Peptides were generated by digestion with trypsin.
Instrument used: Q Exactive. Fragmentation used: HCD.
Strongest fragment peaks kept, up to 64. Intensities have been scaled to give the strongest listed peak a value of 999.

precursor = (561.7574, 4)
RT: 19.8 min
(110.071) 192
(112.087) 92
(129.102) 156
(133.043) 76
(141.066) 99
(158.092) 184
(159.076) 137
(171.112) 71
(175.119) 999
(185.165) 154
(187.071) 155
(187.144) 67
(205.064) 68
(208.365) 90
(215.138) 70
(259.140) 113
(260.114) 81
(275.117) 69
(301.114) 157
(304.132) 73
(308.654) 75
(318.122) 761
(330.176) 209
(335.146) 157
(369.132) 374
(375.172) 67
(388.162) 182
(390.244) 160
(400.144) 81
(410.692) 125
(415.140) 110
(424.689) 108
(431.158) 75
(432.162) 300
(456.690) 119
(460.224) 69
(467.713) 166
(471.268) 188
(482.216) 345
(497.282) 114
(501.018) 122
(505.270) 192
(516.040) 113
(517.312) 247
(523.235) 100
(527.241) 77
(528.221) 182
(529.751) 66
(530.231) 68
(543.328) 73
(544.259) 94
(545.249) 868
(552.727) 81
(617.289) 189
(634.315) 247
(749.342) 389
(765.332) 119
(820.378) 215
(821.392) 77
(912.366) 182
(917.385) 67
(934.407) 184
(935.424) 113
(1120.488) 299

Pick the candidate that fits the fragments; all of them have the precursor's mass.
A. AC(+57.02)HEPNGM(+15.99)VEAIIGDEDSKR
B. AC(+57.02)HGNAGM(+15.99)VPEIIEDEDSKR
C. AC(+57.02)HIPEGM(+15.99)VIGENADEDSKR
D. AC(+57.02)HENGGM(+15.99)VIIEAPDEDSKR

C, sequence AC(+57.02)HIPEGM(+15.99)VIGENADEDSKR. Matches (b and y ions) = 8 for A, 8 for B, 16 for C and 7 for D.

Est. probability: 99%
Ion assignments:
175.119 y1
390.244 y3
505.270 y4
634.315 y5
749.342 y6
375.172 y6 2+
820.378 y7
410.692 y7 2+
467.713 y8 2+
1120.488 y10
617.289 y11 2+
369.132 b3
482.216 b4
765.332 b7
912.366 b8
456.690 b8 2+
158.092 y1-NH3
308.654 y5-H2O 2+
917.385 y8-NH3
523.235 y9-H2O 2+
159.076 int EG-CO
171.112 int IG
187.071 int EG
205.064 int GM(+15.99)
301.114 int GEN
304.132 int GM(+15.99)V
431.158 int PEGM(+15.99)
110.071 imm. H
112.087 imm. R-NH3
133.043 imm. C(cam)